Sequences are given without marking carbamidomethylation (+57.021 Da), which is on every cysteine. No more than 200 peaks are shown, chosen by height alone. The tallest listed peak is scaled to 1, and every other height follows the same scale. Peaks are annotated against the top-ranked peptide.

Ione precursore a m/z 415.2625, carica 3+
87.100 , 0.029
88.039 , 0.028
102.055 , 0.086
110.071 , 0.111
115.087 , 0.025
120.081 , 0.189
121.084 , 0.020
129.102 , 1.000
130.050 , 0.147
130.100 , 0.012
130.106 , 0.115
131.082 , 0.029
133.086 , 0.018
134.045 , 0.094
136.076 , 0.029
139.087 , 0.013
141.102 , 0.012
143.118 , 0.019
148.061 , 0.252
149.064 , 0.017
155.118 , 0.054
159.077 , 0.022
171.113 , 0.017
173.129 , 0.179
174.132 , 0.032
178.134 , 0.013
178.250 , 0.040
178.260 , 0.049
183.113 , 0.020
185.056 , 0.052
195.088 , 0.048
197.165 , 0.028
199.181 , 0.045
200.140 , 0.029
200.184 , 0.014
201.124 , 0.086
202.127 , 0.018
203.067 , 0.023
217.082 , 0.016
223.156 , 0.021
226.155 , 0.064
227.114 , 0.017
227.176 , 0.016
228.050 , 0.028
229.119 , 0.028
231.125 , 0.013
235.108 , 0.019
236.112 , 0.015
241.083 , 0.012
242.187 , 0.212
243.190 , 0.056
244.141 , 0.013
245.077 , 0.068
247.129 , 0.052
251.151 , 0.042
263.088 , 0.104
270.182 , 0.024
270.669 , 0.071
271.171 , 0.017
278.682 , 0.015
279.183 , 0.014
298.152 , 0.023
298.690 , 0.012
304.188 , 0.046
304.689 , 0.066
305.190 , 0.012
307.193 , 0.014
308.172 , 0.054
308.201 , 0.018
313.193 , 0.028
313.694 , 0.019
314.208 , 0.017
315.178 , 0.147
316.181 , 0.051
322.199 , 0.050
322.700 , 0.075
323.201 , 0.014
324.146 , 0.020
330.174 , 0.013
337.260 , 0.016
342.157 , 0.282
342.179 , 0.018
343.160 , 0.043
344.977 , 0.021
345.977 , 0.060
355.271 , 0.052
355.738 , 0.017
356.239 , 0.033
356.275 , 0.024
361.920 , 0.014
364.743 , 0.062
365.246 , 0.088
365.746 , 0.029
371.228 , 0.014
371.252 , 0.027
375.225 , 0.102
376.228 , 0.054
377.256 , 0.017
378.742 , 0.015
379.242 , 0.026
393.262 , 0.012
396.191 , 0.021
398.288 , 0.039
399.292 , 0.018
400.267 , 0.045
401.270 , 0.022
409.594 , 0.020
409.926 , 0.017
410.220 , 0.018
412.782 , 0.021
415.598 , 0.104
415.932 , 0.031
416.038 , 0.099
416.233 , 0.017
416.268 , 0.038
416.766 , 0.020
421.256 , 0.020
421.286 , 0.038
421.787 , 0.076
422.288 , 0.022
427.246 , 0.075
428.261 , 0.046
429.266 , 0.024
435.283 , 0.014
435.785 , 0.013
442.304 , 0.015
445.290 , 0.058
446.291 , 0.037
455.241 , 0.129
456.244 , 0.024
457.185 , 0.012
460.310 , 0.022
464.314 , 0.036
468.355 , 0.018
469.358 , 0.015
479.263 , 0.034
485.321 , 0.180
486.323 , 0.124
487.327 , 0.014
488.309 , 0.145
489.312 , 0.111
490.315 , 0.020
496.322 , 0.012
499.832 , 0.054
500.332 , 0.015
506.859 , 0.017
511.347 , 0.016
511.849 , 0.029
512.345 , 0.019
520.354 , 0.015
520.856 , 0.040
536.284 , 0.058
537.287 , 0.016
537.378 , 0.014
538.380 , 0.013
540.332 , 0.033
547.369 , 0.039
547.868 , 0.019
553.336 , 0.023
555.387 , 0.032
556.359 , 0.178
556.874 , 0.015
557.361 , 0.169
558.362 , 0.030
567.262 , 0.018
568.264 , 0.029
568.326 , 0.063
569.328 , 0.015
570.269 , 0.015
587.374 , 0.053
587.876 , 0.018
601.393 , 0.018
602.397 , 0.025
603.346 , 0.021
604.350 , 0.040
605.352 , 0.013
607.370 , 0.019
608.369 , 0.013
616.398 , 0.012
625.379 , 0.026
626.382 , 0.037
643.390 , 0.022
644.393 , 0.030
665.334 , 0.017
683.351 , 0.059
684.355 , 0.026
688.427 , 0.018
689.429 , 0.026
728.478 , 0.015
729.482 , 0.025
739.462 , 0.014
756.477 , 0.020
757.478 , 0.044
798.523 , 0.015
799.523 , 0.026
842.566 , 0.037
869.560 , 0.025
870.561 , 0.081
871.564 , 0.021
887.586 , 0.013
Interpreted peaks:
imm D	88.039
a2	131.082
y1	134.045
b2	159.077
y2-H2O	229.119
y2	247.129
b5^2	278.682
b3-NH3	298.152
b6-H2O^2	313.193
b6-H2O^2 M+1	313.694
b3	315.178
b3 M+1	316.181
b6^2	322.199
y3	375.225
y3 M+1	376.228
b7^2	378.742
a4	400.267
a4 M+1	401.270
b4	428.261
b4 M+1	429.266
b8^2	435.283
b8^2 M+1	435.785
y4	488.309
b5	556.359
y5	601.393
b6-H2O	625.379
b6	643.390
y6	688.427
a7	728.478
b7	756.477
b8	869.560
Shortlist:
1. ASRLKSILKLD (prob. 0.99)
Modifications: none; Calculated mass: 1242.7660 Da; Precursor error: -0.2 ppm; Explained intensity: 15%; Source protein: Protein LLP homolog (LLPH, Q9BRT6); Residues: 26-36; Cleavage: one end was not made by the enzyme; Residues the ladder does not order: A1-S2

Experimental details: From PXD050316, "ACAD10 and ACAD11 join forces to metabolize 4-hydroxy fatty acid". Species sampled: Homo sapiens. Experimental condition: material: cell lysate affinity pull-down; extract: anti-HA pull-down. Protein digestion was performed with Glu-C. Recorded with HCD fragmentation (instrument: Orbitrap Fusion Lumos).